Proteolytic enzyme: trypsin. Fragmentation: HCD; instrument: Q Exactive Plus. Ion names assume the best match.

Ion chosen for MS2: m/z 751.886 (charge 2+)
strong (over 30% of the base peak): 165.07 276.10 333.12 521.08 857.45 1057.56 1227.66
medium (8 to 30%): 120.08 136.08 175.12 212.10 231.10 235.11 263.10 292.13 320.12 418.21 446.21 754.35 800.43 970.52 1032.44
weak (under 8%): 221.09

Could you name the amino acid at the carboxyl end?
Arginine (R)

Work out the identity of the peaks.
- 175.12: y1
- 212.10: b2-CH4SO
- 276.10: b2
- 333.12: b3
- 418.21: a4
- 446.21: b4
- 800.43: y8
- 857.45: y9
- 970.52: y10
- 1057.56: y11
- 1227.66: y13

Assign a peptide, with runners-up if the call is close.
M[Oxidation]QGISLGPADLAASR
How sure: 99%
Could also be: none

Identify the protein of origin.
Citrate lyase beta subunit (CCNA_03094, A0A0H3CAR4), residues 179 to 193.

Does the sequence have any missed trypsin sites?
Zero.

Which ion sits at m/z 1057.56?
The peak at m/z 1057.56 is the ion y11, which here means the last 11 residues (SLGPADLAASR), charge 1+.